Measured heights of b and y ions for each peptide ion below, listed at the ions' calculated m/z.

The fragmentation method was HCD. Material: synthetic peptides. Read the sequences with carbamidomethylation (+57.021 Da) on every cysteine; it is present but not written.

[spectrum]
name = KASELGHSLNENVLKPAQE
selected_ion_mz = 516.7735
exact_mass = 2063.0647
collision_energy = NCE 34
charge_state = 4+
Ion m/z  Height  Ion
148.060  82  y1
200.139  10  b2
276.119  13  y2
287.171  3  b3
343.198  2  y6^2+
347.156  4  y3
362.193  15  b7^2+
389.532  1  b11^3+
405.709  31  b8^2+
416.214  15  b4
444.209  72  y4
460.569  1  b13^3+
462.251  16  b9^2+
519.272  82  b10^2+
529.298  6  b5
571.296  1  y10^2+
572.304  35  y5
573.313  10  b16^3+
583.794  100  b11^2+
586.320  7  b6
596.992  8  b17^3+
640.815  99  b12^2+
685.388  45  y6
690.349  24  b13^2+
723.378  13  b7
746.891  9  b14^2+
784.456  5  y7
810.410  7  b8
923.495  9  b9
1037.537  3  b10
1166.580  2  b11
1280.623  1  b12

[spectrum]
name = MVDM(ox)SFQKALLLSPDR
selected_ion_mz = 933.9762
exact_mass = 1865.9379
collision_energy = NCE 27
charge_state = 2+
Ion m/z  Height  Ion
175.119  72  y1
231.116  15  b2
346.143  18  b3
387.199  49  y3
474.231  96  y4
587.315  40  y5
700.399  65  y6
727.279  13  b6
761.408  100  y13^2+
813.483  35  y7
818.922  99  y14^2+
855.338  13  b7
868.456  40  y15^2+
884.520  78  y8
1012.615  58  y9
1054.470  22  b9
1140.674  38  y10
1167.554  27  b10
1280.638  22  b11
1287.742  22  y11
1374.774  37  y12
1393.722  29  b12
1480.754  17  b13

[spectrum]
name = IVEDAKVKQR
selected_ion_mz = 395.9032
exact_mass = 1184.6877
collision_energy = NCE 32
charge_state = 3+
Ion m/z  Height  Ion
175.119  61  y1
213.160  8  b2
303.178  19  y2
329.722  14  y5^2+
365.240  48  y6^2+
422.754  31  y7^2+
431.272  62  y3
487.275  47  y8^2+
530.341  100  y4
536.809  39  y9^2+
658.436  31  y5
729.473  22  y6
844.500  28  y7
973.543  6  y8

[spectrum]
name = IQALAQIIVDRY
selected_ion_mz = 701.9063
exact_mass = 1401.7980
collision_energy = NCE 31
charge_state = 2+
Ion m/z  Height  Ion
182.081  13  y1
242.150  84  b2
313.187  100  b3
338.182  20  y2
426.271  12  b4
453.209  13  y3
489.274  2  y8^2+
497.308  8  b5
552.278  23  y4
611.369  1  b11^2+
625.367  7  b6
645.364  2  y11^2+
665.362  39  y5
738.451  5  b7
778.446  30  y6
906.504  39  y7
977.541  66  y8
1090.625  33  y9
1161.663  89  y10
1289.721  3  y11

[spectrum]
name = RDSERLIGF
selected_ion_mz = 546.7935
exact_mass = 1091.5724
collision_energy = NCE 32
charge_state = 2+
Ion m/z  Height  Ion
166.086  100  y1
223.108  88  y2
272.135  54  b2
322.659  81  b5^2+
336.192  9  y3
359.167  9  b3
379.201  23  b6^2+
435.743  39  b7^2+
464.254  30  b8^2+
488.210  36  b4
605.377  26  y5
734.420  9  y6
821.452  90  y7
936.479  59  y8

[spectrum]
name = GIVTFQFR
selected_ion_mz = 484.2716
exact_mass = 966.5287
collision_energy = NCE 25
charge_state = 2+
Ion m/z  Height  Ion
171.113  41  b2
175.119  3  y1
270.181  15  b3
299.161  3  y4^2+
322.187  6  y2
349.685  3  y5^2+
371.229  7  b4
399.219  16  y6^2+
450.246  14  y3
597.314  48  y4
698.362  100  y5
797.430  69  y6

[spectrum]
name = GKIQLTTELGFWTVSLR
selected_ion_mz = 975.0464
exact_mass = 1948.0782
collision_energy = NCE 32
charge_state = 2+
Ion m/z  Height  Ion
175.119  56  y1
186.124  65  b2
288.203  10  y2
299.208  40  b3
375.235  25  y3
427.266  19  b4
474.303  10  y4
540.350  17  b5
575.351  17  y5
641.398  10  b6
761.430  27  y6
871.488  8  b8
908.499  17  y7
965.520  77  y8
984.572  6  b9
1078.604  50  y9
1207.647  35  y10
1308.695  56  y11
1374.742  6  b12
1409.742  100  y12
1522.826  56  y13
1650.885  29  y14

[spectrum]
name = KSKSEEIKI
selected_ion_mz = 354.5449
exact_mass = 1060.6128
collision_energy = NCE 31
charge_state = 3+
Ion m/z  Height  Ion
132.102  53  y1
216.134  58  b2
260.197  100  y2
345.177  5  b6^2+
373.281  21  y3
401.719  5  b7^2+
423.750  5  y7^2+
467.266  16  y8^2+
502.324  11  y4
689.346  21  b6
718.398  32  y6
802.430  21  b7

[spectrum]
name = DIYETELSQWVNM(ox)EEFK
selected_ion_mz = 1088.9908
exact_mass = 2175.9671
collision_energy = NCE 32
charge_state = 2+
Ion m/z  Height  Ion
147.113  24  y1
229.118  59  b2
294.181  40  y2
392.182  50  b3
423.224  12  y3
521.224  29  b4
552.266  35  y4
622.272  24  b5
699.302  31  y5
751.314  28  b6
813.345  100  y6
864.399  17  b7
912.413  64  y7
1098.492  62  y8
1226.551  24  y9
1313.583  73  y10
1364.637  7  b11
1426.667  35  y11
1555.710  13  y12
1656.757  14  y13

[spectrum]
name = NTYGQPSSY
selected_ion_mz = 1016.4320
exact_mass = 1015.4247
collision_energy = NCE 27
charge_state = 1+
Ion m/z  Height  Ion
182.081  1  y1
216.098  11  b2
269.113  5  y2
356.145  4  y3
379.161  11  b3
436.183  12  b4
453.198  100  y4
564.241  19  b5
581.257  4  y5
638.278  2  y6
661.294  2  b6
748.326  2  b7
801.341  4  y7
835.358  2  b8

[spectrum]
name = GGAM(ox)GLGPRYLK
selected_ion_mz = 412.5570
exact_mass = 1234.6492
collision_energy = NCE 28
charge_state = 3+
Ion m/z  Height  Ion
115.050  15  b2
147.113  16  y1
186.087  20  b3
260.197  3  y2
333.123  5  b4
338.711  3  y5^2+
367.221  22  y6^2+
390.144  1  b5
423.260  2  y3
423.763  8  y7^2+
452.274  100  y8^2+
525.792  98  y9^2+
561.310  33  y10^2+
589.821  5  y11^2+
676.414  8  y5
733.436  25  y6
846.520  3  y7
903.541  11  y8
976.467  1  b10

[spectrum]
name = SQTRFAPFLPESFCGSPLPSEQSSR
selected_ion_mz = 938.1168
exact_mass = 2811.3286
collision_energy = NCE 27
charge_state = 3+
Ion m/z  Height  Ion
175.119  4  y1
349.183  4  y3
395.688  16  y7^2+
473.247  3  b4
477.242  7  y4
500.757  8  y9^2+
544.273  4  y10^2+
606.284  4  y5
691.352  26  b6
790.369  84  y7
863.406  4  b15^2+
882.896  30  y16^2+
903.453  7  y8
935.473  17  b8
939.439  4  y17^2+
1000.506  76  y9
1011.991  6  b18^2+
1048.557  100  b9
1061.499  3  y19^2+
1087.538  9  y10
1144.559  36  y11
1274.653  9  b11
1304.590  19  y12
1361.685  4  b12
1451.658  4  y13
1508.753  6  b13
1538.690  3  y14
1667.733  4  y15
1764.786  7  y16
1812.837  4  b16

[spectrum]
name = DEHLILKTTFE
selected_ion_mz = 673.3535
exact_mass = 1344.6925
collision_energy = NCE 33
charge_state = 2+
Ion m/z  Height  Ion
148.060  13  y1
245.077  3  b2
295.129  36  y2
382.136  100  b3
396.177  4  y3
475.769  2  b8^2+
495.220  56  b4
497.224  4  y4
526.293  4  b9^2+
551.319  23  y9^2+
599.827  2  b10^2+
608.304  37  b5
615.840  2  y10^2+
625.319  20  y5
721.388  21  b6
738.403  20  y6
849.483  5  b7
851.487  19  y7
950.531  3  b8
964.571  10  y8
1051.578  2  b9
1101.630  1  y9

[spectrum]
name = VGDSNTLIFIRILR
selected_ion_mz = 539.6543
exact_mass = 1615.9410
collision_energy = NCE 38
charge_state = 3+
Ion m/z  Height  Ion
157.097  12  b2
175.119  29  y1
272.124  4  b3
288.203  3  y2
335.740  1  y5^2+
401.287  4  y3
409.274  6  y6^2+
465.816  10  y7^2+
522.358  14  y8^2+
572.882  17  y9^2+
629.903  16  y10^2+
670.472  2  y5
673.419  76  y11^2+
721.922  4  b13^2+
730.933  25  y12^2+
759.444  100  y13^2+
817.541  4  y6
930.625  5  y7
1043.709  2  y8
1144.756  1  y9